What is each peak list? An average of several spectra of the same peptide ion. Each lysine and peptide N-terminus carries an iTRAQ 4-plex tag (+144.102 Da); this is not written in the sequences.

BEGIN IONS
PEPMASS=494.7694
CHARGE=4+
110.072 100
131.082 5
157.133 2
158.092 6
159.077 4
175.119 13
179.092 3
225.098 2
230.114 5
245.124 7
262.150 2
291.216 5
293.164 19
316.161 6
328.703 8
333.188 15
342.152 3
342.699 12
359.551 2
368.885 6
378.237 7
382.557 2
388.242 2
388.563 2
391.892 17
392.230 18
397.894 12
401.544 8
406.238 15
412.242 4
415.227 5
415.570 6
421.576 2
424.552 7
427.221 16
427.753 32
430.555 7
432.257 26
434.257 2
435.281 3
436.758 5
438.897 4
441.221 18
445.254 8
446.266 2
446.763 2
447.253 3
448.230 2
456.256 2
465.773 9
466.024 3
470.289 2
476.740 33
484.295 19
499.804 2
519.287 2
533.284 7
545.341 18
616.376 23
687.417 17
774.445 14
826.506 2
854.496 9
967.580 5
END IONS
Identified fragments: 175.12 y1 +R; 262.15 y2 +S; 333.19 y3 +A; 432.26 y4 +V; 545.34 y5 +L; 616.38 y6 +A; 687.42 y7 +A; 774.45 y8 +S; 456.26 y9²⁺ +H; 388.24 b2 +SR; 342.15 b4²⁺ +QS(ph); 441.22 b6²⁺ +VV; 476.74 b7²⁺ +A; 533.28 b8²⁺ +L; 401.54 b9³⁺ +H; 430.56 b10³⁺ +S; 158.09 y1-NH3; 245.12 y2-NH3; 316.16 y3-NH3; 415.23 y4-NH3; 447.25 y9-H2O²⁺; 293.16 b4-H3PO4²⁺; 342.70 b5-H3PO4²⁺; 392.23 b6-H3PO4²⁺; 854.50 b7-H3PO4; 427.75 b7-H3PO4²⁺; 967.58 b8-H3PO4; 484.30 b8-H3PO4²⁺; 131.08 int. SA-CO; 159.08 int. SA; 225.10 int. HS; 230.11 int. SAA; 110.07 immonium H
Assignment: SRQS(ph)VVALHSAALVASR - 80%; S(ph)RQSVVALHSAALVASR - 15%
Source protein: Protein phosphatase Slingshot homolog 3 (Ssh3, Q8K330)
Position in protein: 591-607
Organism: Mus musculus

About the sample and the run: The sample was sourced from Mus musculus. Fragmentation: HCD.